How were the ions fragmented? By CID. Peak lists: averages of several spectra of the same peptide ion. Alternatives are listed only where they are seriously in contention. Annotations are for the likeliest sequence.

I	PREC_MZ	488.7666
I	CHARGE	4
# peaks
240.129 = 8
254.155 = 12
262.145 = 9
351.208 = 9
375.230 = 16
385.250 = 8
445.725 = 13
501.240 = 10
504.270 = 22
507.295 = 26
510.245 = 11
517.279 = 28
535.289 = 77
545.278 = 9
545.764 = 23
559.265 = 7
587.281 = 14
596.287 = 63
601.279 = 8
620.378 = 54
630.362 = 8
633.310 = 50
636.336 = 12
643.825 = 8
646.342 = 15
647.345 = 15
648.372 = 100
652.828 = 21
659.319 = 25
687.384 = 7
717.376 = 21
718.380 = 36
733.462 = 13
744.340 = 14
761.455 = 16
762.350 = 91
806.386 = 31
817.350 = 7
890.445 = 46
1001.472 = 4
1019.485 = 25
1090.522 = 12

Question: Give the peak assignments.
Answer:
  262.15 y2+
  375.23 y3+
  504.27 y4+
  633.31 y5+
  762.35 y6+
  890.45 y7+
  445.73 y7++
  1019.49 y8+
  510.25 y8++
  1090.52 y9+
  545.76 y9++
  596.29 y10++
  652.83 y11++
  254.16 b2+
  351.21 b3+
  535.29 b5+
  648.37 b6+
  761.46 b7+
  744.34 y6-H2O+
  1001.47 y8-H2O+
  501.24 y8-H2O++
  587.28 y10-H2O++
  643.83 y11-H2O++
  517.28 b5-H2O+
  630.36 b6-H2O+
  507.30 a5+
  620.38 a6+
  733.46 a7+

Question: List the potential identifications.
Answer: PRPPSLLTAEKEEEISR
Reliability: 99%

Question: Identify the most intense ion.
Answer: The annotation at m/z 648.372 is b6+, which stands for the first 6 residues (PRPPSL), charge 1+.

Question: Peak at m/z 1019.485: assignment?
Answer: Ion: y8+. m/z: 1019.485. Corresponds to the last 8 residues (EKEEEISR), charge 1+.

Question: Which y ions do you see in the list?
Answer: y2, y3, y4, y5, y6, y7, y8, y9, y10 and y11.

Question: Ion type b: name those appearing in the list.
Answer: b2, b3, b5, b6 and b7.